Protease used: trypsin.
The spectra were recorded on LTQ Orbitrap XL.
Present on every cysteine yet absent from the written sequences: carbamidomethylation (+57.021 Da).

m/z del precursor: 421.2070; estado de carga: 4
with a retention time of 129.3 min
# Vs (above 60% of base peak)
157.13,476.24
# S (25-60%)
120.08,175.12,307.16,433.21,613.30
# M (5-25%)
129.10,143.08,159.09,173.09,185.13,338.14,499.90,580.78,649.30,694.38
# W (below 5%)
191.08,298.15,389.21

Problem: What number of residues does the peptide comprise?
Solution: A total of 14 residues.

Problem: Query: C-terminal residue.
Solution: Arginine [R].

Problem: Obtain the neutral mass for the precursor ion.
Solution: 1680.799 Da, i.e. (m/z − 1.00728) × 4.

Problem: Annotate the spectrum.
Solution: 175.12 y1, 389.21 y3, 476.24 y4, 613.30 y5, 307.16 y5^2, 580.78 y9^2, 649.30 y10^2, 433.21 y10^3, 499.90 y12^3, 185.13 b2, 298.15 y5-H2O^2, 157.13 a2, 338.14 internal-AEH, 120.08 imm(F), 159.09 imm(W)

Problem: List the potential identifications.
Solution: AIAEHFDWVHSVDR
Confidence: secure

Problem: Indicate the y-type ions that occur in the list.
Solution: y1, y3, y4, y5, y9, y10 and y12.

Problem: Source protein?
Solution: Pyridoxal phosphate homeostasis protein (PP_5094, Q88CT6), residues 89 to 102.

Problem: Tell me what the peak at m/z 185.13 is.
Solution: At m/z 185.13: b2, corresponding to the first 2 residues (AI), charge 1+.